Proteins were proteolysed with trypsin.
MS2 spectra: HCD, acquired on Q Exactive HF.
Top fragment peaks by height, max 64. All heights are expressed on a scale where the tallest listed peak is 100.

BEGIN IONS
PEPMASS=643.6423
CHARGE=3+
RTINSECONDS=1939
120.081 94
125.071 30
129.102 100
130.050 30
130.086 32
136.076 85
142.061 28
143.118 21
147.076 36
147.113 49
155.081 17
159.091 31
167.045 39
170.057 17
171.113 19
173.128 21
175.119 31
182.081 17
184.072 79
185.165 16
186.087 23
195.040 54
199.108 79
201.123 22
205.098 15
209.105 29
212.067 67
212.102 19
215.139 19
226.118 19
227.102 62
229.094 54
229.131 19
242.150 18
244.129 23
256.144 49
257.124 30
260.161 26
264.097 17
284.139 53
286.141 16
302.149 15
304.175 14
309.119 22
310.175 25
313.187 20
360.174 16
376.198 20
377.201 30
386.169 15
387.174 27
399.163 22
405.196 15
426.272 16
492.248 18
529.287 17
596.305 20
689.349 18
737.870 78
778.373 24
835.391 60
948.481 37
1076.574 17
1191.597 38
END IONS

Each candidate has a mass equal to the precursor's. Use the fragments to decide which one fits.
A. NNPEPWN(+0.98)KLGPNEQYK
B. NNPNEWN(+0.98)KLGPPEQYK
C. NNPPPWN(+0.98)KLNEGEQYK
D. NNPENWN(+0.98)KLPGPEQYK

A
Matched ions (b and y): 12 for A, 4 for B, 4 for C and 5 for D.

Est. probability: 0.99
Peak identities: 129.102 (y1-H2O) | 136.076 (Imm-Y) | 737.870 (y12²⁺) | 212.067 (b2-NH3) | 835.391 (y7) | 229.094 (b2) | 284.139 (y4²⁺) | 147.113 (y1) | 1191.597 (y10) | 948.481 (y8) | 147.076 (y2-NH3²⁺) | 130.086 (y1-NH3) | 159.091 (Imm-W) | 310.175 (y2) | 778.373 (y6) | 399.163 (PWN(+0.98) internal) | 309.119 (b3-NH3) | 596.305 (y10²⁺) | 689.349 (y11²⁺) | 1076.574 (y9)